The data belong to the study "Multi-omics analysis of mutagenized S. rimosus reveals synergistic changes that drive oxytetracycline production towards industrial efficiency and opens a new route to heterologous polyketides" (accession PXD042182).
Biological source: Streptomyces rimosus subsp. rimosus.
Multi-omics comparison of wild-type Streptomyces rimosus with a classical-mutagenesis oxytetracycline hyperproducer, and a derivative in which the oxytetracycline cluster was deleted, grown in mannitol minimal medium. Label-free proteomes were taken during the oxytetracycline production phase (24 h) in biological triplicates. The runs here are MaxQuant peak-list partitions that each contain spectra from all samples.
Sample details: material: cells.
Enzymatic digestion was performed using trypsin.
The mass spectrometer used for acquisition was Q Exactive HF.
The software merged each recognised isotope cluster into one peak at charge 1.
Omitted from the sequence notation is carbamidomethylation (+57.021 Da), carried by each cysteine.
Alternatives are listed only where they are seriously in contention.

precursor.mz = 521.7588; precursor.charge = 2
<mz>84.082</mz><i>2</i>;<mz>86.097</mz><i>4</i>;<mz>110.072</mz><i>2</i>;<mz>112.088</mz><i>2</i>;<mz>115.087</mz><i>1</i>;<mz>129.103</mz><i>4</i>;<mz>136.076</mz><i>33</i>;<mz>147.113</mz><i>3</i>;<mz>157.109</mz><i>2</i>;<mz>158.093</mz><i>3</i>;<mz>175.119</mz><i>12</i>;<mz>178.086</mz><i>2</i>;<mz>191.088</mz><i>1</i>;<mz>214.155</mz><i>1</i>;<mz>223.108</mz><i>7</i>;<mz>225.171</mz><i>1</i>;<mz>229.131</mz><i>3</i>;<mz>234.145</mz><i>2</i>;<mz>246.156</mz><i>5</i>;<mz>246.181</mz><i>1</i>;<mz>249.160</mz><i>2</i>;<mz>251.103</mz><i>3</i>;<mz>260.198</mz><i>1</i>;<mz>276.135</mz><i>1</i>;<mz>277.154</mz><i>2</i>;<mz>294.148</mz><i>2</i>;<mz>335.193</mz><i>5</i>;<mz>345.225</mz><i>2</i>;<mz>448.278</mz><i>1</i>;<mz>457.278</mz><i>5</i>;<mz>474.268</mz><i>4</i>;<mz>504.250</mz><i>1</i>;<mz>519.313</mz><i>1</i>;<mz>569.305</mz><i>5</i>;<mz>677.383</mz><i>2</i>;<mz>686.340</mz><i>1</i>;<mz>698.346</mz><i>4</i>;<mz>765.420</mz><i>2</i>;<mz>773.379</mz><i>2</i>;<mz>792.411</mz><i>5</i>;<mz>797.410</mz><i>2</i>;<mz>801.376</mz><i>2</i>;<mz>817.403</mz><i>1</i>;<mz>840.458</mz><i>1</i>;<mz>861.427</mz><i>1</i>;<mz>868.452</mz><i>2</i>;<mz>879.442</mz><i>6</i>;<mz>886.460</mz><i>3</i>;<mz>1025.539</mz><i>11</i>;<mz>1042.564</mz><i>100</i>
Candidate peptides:
* YSDGTAITSK	high
Mods: none
Chemical formula: C44H71N11O18
Theoretical neutral mass: 1041.4979 Da
Precursor mass error: +5.0 ppm
Cleavages seen: 8 of 9
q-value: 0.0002
Protein match: D,D-dipeptide-binding periplasmic protein DdpA (ddpA1, A0ABY3YYQ5)
Species: Streptomyces rimosus
Observed mass: 1041.503 Da
Order not shown by the fragments: G4-T5
Peak labels:
84.082,imm(K-NH3)
86.097,imm(L/I)
129.103,y1-H2O
136.076,imm(Y)
147.113,y1
223.108,a2
234.145,y2
251.103,b2
335.193,y3
448.278,y4
519.313,y5
677.383,y7
792.411,y8
861.427,y9-H2O
879.442,y9